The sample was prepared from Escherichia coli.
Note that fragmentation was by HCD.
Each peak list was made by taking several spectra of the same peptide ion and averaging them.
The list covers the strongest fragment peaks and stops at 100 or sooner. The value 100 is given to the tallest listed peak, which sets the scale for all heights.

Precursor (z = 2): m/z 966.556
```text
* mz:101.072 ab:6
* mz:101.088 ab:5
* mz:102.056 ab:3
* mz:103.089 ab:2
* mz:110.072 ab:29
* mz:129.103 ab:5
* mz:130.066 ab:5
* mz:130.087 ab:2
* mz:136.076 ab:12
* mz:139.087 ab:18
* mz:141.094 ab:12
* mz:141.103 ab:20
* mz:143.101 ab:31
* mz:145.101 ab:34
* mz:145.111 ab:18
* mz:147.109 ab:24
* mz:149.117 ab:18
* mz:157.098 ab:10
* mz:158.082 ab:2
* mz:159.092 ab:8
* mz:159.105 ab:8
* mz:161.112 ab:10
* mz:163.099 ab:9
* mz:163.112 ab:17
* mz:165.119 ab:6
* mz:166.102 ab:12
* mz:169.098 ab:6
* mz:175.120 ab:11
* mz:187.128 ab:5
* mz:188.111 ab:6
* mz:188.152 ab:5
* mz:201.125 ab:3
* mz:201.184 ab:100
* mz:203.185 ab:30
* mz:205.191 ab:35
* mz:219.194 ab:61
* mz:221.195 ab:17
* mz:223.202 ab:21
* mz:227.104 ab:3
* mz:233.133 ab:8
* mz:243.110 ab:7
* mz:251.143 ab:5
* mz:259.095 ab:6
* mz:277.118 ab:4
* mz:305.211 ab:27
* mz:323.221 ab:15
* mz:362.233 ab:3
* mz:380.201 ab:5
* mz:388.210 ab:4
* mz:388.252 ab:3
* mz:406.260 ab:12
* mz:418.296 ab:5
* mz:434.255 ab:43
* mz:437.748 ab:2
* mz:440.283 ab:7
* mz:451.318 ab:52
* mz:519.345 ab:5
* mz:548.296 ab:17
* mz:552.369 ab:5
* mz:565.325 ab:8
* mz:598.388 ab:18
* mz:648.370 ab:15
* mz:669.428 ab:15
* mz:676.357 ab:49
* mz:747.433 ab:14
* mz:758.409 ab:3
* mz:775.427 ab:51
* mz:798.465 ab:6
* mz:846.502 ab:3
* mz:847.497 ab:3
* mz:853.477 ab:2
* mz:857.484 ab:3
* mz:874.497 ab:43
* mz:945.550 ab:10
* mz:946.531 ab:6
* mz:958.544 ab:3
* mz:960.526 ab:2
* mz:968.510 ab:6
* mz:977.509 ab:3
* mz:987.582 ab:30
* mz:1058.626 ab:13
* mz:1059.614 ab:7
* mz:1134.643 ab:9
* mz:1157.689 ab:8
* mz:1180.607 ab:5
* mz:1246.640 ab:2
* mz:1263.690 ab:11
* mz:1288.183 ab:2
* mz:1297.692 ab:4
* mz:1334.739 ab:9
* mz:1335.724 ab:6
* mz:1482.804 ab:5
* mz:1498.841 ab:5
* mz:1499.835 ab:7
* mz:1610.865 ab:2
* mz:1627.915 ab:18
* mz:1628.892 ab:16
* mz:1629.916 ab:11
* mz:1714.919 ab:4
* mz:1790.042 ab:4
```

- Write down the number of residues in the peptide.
  It has 11 residues.

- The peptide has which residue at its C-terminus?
  It is lysine (K).

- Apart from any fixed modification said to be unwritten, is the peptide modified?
  Yes, the peptide carries an iTRAQ 8-plex tag on the N-terminus and an iTRAQ 8-plex tag on K11.

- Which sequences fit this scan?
  (+304.21)-ENQVVLFEAFK(+304.21) - 99%

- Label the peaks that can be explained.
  [(101.072, "imm Q"), (102.056, "imm E"), (305.211, "intact tag"), (406.260, "a1"), (434.255, "b1"), (440.283, "internal-QVVL"), (451.318, "y1"), (548.296, "b2"), (598.388, "y2"), (648.370, "a3"), (669.428, "y3"), (676.357, "b3"), (747.433, "a4"), (758.409, "b4-NH3"), (775.427, "b4"), (798.465, "y4"), (846.502, "a5"), (847.497, "a5 iso1"), (874.497, "b5"), (945.550, "y5"), (987.582, "b6"), (1058.626, "y6"), (1059.614, "y6 iso1"), (1134.643, "b7"), (1157.689, "y7"), (1263.690, "b8"), (1334.739, "b9"), (1335.724, "b9 iso1"), (1498.841, "y10"), (1499.835, "y10 iso1")]

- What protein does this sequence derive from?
  Uncharacterized oxidoreductase YgjR (ygjR, P42599), residues 112 to 122.